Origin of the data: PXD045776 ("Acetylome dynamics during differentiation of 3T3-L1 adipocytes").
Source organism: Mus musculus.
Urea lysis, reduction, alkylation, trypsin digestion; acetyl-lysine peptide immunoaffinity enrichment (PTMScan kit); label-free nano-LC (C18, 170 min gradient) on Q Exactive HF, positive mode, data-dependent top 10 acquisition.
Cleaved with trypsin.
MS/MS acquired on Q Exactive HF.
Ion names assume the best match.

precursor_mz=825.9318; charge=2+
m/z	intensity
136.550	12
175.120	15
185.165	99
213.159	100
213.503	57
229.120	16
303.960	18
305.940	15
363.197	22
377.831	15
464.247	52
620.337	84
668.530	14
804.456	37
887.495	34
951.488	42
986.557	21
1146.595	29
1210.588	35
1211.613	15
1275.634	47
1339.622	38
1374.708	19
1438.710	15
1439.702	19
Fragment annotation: 175.120 = y1 +R; 363.197 = y3 +ST; 464.247 = y4 +T; 620.337 = y6 +GV; 804.456 = y7 +K[Propionyl]; 951.488 = y8 +M[Oxidation]; 1210.588 = y10 +C[Carbamidomethyl]V; 1339.622 = y11 +E; 1438.710 = y12 +V; 213.159 = b2 +LV; 887.495 = y8-64; 986.557 = y9-64; 1146.595 = y10-64; 1275.634 = y11-64; 1374.708 = y12-64; 185.165 = a2; 229.120 = internal VE; 1439.702 = y12 isotope
Proposed peptide: LVVEC[Carbamidomethyl]VM[Oxidation]K[Propionyl]GVTSTR - 0.90
Mods: carbamidomethylation on C5, oxidation on M7 and propionylation on K8 | Molecular formula: C69H123N19O23S2 | Error: +0.6 ppm | Explained intensity: 83% | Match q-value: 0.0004 | Species: Mus musculus | Observed mass: 1649.849 Da | Order taken from the database: L1-V2, C5-V6, G9-V10, S12-T13